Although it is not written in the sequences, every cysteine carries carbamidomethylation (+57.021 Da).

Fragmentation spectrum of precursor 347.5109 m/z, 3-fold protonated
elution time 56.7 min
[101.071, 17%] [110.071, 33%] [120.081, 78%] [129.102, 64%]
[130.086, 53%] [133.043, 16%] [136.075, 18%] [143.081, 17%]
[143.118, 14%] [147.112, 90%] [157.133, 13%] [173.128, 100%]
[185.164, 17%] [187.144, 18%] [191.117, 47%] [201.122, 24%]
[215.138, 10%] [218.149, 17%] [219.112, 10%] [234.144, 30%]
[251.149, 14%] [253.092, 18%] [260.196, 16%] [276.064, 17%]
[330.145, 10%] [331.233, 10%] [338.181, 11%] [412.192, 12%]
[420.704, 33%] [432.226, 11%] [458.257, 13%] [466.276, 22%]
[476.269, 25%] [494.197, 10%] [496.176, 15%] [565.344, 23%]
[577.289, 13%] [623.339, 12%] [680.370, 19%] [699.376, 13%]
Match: SLCDVYRK, probability 0.99
PTMs: only the fixed ones; Error: -1.1 ppm; From protein: Dimethyladenosine transferase 1, mitochondrial (TFB1M, Q8WVM0); Protein positions: 302-309; Organism: Homo sapiens; Measured neutral mass: 1039.511 Da
Fragment assignments: 129.102 [y1-18] | 130.086 [y1-17] | 133.043 [imm. C(cam)] | 136.075 [imm. Y] | 147.112 [y1] | 173.128 [a2] | 201.122 [b2] | 412.192 [y6-17^2] | 420.704 [y6^2] | 466.276 [y3] | 565.344 [y4] | 680.370 [y5]

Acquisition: The sample was sourced from Homo sapiens. Recorded for this sample: material: colorectal tissue, microdissected cells (FFPE); clinical group: normal mucosa. Proteins were subjected to digestion with trypsin. Fragmentation method: HCD.